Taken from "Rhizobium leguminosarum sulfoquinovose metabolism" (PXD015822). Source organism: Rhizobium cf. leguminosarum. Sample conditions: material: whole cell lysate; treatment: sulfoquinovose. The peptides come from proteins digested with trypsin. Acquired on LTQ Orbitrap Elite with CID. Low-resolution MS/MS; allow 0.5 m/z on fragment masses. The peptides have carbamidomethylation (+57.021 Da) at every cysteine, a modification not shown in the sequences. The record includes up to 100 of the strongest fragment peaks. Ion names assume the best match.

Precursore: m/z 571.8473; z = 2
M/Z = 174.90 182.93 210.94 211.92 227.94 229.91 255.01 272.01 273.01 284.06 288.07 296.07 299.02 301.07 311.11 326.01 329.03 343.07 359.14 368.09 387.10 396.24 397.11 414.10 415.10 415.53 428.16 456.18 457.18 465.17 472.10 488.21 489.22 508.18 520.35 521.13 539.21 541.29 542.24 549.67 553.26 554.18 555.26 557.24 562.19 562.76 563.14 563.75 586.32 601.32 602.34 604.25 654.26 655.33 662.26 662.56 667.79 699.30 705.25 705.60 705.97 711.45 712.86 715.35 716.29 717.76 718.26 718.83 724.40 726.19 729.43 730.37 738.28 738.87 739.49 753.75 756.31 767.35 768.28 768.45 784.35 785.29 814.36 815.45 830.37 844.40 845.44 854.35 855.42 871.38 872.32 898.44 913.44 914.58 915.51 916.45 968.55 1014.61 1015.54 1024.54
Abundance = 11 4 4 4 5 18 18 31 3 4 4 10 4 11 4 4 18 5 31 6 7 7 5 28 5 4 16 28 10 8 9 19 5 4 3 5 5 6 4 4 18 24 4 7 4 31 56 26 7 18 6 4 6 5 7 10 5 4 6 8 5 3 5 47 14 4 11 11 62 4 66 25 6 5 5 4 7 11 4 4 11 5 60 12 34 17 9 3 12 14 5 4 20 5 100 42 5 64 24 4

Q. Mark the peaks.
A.
- 915.51: y8
- 729.43: y6
- 1014.61: y9
- 563.14: precursor-H2O++
- 916.45: y8 isotope
- 414.10: b4
- 730.37: y6 isotope
- 1015.54: y9 isotope
- 488.21: y4
- 601.32: y5
- 844.40: y7
- 855.42: b8
- 301.07: y5++
- 174.90: y1
- 845.44: y7 isotope
- 756.31: b7
- 387.10: y3
- 396.24: b4-H2O
- 602.34: y5 isotope
- 738.28: b7-H2O
- 489.22: y4 isotope
- 968.55: b9
- 415.10: b4 isotope
- 299.02: b3
- 288.07: y2
- 898.44: y8-NH3
- 711.45: y6-H2O

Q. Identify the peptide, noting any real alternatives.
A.
  KVADQITVLR (confidence 99%)

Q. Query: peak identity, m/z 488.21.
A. The signal at m/z 488.21 corresponds to y4, namely the last 4 residues (TVLR), charge 1+.